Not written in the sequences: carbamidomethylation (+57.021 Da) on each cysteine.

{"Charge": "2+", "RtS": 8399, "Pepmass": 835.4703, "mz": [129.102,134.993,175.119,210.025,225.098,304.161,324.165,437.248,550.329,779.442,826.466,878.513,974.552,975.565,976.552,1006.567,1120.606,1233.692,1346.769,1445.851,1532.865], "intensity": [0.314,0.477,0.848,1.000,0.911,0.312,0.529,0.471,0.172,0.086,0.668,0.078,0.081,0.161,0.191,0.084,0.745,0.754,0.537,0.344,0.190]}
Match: HSVILNQVTYGIAVR
Assignment confidence: confident
Theoretical neutral mass: 1668.9311 Da; Mass error: -3.0 ppm; Explained intensity: 73%; From protein: Aspartate carbamoyltransferase catalytic subunit (pyrB, Q88D30); Species: Pseudomonas putida; Measured neutral mass: 1668.926 Da; Order not fixed by the main ion series: T9-V14
Matched peaks:
175.119: y1
225.098: b2
324.165: b3
437.248: b4
550.329: b5
779.442: y7
826.466: precursor-18^2
878.513: y8
974.552: b9-18
1006.567: y9
1120.606: y10
1233.692: y11
1346.769: y12
1445.851: y13
1532.865: y14

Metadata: The sample derives from Pseudomonas putida KT2440. Conditions of this sample: strain: PaW85 (KT2440 isogenic); material: whole cells; genotype: rluA deletion; medium: M9 glucose + casamino acids; time: mid-log phase. The peptides come from proteins digested with trypsin. Instrument used: LTQ Orbitrap XL.